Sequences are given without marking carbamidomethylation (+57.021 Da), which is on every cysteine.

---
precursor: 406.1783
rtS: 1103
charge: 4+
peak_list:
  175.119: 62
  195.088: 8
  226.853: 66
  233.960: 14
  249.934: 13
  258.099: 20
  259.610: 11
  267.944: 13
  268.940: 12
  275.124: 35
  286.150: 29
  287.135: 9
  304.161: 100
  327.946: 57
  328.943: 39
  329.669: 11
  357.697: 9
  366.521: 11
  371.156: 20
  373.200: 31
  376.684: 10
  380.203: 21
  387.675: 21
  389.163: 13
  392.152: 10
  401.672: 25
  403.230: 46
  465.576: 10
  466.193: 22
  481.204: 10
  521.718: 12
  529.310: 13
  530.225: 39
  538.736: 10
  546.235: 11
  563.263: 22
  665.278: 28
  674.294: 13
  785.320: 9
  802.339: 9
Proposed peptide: HHNEFHEQCVER
Posterior probability: 0.99
Also possible: none
Mods: only the fixed ones; Formula: C67H96N24O22S; Monoisotopic mass: 1620.6852 Da; Cleavages seen: 10 of 11; Protein's organism: Escherichia coli
What each peak is: y1 175.119, y2 304.161, y3 403.230, y4 563.263, y10++ 674.294, b2 275.124, b3 389.163, b3++ 195.088, b4++ 259.610, b5 665.278, b6 802.339, b6++ 401.672, b7++ 466.193, b8++ 530.225, y2-H2O 286.150, y2-NH3 287.135, y4-NH3 546.235, b3-H2O 371.156, b6-NH3 785.320

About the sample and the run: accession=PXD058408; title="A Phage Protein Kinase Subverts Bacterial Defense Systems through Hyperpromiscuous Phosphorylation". Source species: Escherichia coli. Recorded for this sample: material: cells. Proteins were cut into peptides with trypsin. The peptide ions were fragmented by HCD.